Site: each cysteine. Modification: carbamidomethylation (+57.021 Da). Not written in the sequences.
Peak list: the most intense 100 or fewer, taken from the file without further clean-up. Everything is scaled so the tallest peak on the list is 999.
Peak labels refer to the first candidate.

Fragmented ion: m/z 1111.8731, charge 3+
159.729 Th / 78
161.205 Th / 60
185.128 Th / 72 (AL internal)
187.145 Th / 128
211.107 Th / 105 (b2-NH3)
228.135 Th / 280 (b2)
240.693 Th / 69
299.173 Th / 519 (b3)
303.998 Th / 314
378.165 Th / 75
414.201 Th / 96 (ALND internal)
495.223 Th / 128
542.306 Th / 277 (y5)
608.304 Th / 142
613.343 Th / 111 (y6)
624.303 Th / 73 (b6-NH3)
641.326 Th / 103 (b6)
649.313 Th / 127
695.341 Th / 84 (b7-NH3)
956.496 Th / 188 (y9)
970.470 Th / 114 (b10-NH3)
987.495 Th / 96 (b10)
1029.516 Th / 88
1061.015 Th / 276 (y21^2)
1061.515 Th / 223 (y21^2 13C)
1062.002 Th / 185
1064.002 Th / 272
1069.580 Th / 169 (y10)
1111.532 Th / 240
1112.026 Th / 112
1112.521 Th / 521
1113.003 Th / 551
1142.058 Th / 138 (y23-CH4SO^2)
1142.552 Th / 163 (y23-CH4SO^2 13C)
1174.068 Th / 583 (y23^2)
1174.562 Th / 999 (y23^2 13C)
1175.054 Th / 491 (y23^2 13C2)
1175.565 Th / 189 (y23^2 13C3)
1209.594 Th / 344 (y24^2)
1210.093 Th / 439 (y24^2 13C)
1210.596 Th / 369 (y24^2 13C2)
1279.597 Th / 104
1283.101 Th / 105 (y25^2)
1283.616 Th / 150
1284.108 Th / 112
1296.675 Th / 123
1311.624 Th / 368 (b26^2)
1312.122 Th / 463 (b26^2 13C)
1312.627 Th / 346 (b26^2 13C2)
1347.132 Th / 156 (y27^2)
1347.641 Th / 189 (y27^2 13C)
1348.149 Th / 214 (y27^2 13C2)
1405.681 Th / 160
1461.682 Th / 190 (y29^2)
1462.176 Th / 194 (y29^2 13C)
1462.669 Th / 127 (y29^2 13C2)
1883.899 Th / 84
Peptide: VQALNDAGFAPEPAAVMGHSGEDLPM(+15.99)VAPGNVR (90%)
Modifications: oxidation on M26; Elemental formula: C143H225N41O47S2; Monoisotopic mass: 3332.5918 Da; Precursor mass error: +1.7 ppm; Matched intensity: 70%; Cleavages seen: 13 of 32; Source protein: Neuronal cell adhesion molecule (NRCAM, A0A3Q1M3L7); Protein positions: 805-837; Precursor neutral mass: 3332.597 Da

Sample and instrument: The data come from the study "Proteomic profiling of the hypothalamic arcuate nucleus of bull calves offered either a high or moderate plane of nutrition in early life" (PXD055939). Origin (species): Bos taurus. Conditions of this sample: material: hypothalamic arcuate nucleus. Digestion of the proteins employed trypsin. Mass spectrometer: Q Exactive HF. Fragmentation method: HCD.